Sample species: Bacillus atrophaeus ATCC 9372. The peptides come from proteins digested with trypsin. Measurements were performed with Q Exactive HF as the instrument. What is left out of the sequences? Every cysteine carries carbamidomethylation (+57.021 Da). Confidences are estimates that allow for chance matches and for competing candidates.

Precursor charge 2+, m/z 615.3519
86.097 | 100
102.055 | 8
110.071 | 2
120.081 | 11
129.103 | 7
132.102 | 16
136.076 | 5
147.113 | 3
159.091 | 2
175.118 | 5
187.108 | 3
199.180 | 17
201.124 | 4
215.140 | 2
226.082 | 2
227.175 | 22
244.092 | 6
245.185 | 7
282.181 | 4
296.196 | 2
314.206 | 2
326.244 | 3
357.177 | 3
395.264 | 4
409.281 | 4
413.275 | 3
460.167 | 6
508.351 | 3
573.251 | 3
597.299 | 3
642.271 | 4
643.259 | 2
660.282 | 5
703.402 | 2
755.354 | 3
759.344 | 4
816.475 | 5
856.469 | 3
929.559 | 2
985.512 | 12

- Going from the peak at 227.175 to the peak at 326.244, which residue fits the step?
  Peak-to-peak difference 99.069; matches valine (V), residue mass 99.068.

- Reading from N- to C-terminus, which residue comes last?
  Leucine or isoleucine (L/I)

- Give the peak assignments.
  y(1) 132.102 | y(2) 245.185 | b(2) 227.175 | b(3) 326.244 | b(4) 413.275 | b(8) 856.469 | b(9) 985.512 | b(4)-H2O 395.264 | b(5)-H2O 508.351 | a(2) 199.180 | int(VS) 187.108 | int(SL) 201.124 | int(EN-H2O) 226.082 | int(EN) 244.092 | int(NEI) 357.177 | int(SENE) 460.167 | immonium L/I 86.097 | immonium E 102.055

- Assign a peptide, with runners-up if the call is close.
  ILVSLSENEII
Certainty: 99%

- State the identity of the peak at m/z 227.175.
  The peak at m/z 227.175 comes from b(2), that is, the first 2 residues (IL), charge 1+.

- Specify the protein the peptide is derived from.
  Negative regulator of gluconeogenesis (BATR1942_10930, A0ABM5LYV5), residues 203 to 213.